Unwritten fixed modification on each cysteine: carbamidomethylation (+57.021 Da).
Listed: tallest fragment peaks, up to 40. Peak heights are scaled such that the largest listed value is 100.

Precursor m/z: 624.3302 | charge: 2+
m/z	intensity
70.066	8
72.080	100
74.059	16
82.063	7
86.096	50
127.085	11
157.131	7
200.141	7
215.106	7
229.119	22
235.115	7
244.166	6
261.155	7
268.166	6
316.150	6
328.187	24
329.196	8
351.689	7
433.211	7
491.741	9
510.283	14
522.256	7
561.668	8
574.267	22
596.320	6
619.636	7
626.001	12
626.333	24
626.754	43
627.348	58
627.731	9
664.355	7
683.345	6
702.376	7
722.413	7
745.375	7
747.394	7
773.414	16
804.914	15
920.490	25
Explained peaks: 261.155 (y3); 702.376 (y7); 351.689 (y7^2+); 773.414 (y8); 920.490 (y9); 510.283 (y10^2+); 229.119 (b2); 328.187 (b3); 745.375 (b7); 72.080 (imm. V); 86.096 (imm. L/I)
Call: IDVFAQALEGGK
Probability: 0.50
Alternatives: LDVFAQALEGGK 0.50
Measured neutral mass: 1246.646 Da

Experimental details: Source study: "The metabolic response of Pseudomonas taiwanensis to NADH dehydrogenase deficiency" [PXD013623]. Sample: Pseudomonas taiwanensis. Experimental condition: strain: VLB120; material: cells. Protease for the digest: trypsin. Analysis was carried out on 6550 iFunnel Q-TOF LC/MS.